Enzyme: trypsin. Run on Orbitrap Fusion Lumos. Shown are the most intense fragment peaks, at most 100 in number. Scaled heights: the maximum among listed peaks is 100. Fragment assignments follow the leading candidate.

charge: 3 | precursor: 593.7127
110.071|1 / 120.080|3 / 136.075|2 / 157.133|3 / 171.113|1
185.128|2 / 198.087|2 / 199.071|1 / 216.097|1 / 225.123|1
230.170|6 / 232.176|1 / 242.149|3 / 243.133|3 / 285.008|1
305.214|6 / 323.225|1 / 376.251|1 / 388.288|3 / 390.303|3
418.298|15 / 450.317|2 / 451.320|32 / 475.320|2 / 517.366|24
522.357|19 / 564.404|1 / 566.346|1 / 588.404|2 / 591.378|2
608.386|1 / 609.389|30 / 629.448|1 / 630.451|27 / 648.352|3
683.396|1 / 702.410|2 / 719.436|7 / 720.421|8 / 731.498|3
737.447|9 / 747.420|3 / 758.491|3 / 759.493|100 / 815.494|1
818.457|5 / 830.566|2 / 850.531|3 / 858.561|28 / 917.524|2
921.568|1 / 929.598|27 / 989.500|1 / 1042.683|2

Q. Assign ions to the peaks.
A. y1 at 451.320, y2 at 522.357, y3 at 609.389, y4 at 737.447, y5 at 850.531, y6 at 921.568, b1 at 418.298, b2 at 517.366, b3 at 630.451, b4 at 759.493, b5 at 858.561, b6 at 929.598, b7 at 1042.683, y3-H2O at 591.378, y4-H2O at 719.436, y4-NH3 at 720.421, a1 at 390.303, a4 at 731.498, a5 at 830.566, int. AL-CO at 157.133, int. VA at 171.113, int. AL at 185.128, int. QS-H2O at 198.087, int. QS at 216.097, int. LE-H2O at 225.123, int. LQ at 242.149, int. LE at 243.133, tag ion at 305.214

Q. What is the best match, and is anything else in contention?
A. {"[TMTpro]-IVLEVALQSAK[TMTpro]": "99%"}

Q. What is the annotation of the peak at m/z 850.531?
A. At m/z 850.531: y5, corresponding to the last 5 residues (LQSAK), charge 1+.

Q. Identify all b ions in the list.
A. b1, b2, b3, b4, b5, b6 and b7.

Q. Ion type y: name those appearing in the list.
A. y1, y2, y3, y4, y5 and y6.

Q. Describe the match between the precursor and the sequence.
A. Error 0.0 ppm vs. calculated m/z 593.7127.